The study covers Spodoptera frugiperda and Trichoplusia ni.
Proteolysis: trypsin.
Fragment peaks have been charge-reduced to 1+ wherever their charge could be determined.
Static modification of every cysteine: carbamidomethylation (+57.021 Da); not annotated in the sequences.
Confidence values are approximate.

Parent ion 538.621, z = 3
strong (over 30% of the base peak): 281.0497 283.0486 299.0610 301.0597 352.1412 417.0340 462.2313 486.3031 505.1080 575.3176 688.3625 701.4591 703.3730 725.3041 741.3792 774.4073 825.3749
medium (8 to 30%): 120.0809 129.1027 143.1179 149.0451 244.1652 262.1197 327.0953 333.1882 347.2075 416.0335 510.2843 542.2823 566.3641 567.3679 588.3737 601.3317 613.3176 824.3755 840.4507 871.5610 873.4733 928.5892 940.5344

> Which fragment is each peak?
333.1882 → y3
462.2313 → y4
575.3176 → y5
703.3730 → y6
774.4073 → y7
873.4733 → y8
542.2823 → b5
613.3176 → b6
741.3792 → b7
840.4507 → b8
143.1179 → a2

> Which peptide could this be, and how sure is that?
1. VAELEAQVAQLESAR: 0.99

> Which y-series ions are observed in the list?
y3, y4, y5, y6, y7 and y8.

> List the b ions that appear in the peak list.
b5, b6, b7 and b8.